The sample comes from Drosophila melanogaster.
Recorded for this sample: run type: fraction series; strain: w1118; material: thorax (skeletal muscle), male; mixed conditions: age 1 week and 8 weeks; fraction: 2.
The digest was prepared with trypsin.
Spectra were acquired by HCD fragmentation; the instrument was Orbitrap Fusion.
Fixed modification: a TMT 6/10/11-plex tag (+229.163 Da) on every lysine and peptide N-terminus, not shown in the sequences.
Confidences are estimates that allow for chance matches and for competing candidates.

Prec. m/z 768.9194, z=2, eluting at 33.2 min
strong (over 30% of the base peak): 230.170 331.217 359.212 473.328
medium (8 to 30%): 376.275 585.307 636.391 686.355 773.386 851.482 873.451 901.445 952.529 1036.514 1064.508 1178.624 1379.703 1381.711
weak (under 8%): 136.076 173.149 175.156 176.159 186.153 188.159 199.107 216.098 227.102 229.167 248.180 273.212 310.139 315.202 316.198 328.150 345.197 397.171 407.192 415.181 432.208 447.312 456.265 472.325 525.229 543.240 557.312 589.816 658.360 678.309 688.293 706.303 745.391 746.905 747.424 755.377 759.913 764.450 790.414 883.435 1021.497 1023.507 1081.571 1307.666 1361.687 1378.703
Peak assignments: 473.328 y2; 359.212 b1; 230.170 whole tag; 331.217 a1; 1178.624 y8; 901.445 b6; 636.391 y3; 1064.508 b7; 376.275 y1; 585.307 b3; 1036.514 a7; 851.482 y5; 952.529 y6; 873.451 a6; 773.386 b5; 686.355 b4; 227.102 internal-PE; 328.150 internal-PET; 543.240 internal-PETSQ; 764.450 y4; 759.913 prec-H2O(2+); 706.303 internal-PETSQY; 883.435 b6-H2O; 557.312 a3; 199.107 internal-PE-CO; 755.377 b5-H2O; 456.265 b2; 747.424 y4-NH3; 745.391 a5; 658.360 a4; 310.139 internal-PET-H2O; 136.076 imm Y; 589.816 y8(2+); 1081.571 y7; 415.181 internal-PETS; 216.098 internal-SQ
Suggested sequence: EPETSQYPK
How sure: secure
Calculated mass: 1535.8237 Da; Mass error: +0.3 ppm; Intensity explained: 84%; Bond coverage: 8 of 8; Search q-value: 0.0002; Measured neutral mass: 1535.824 Da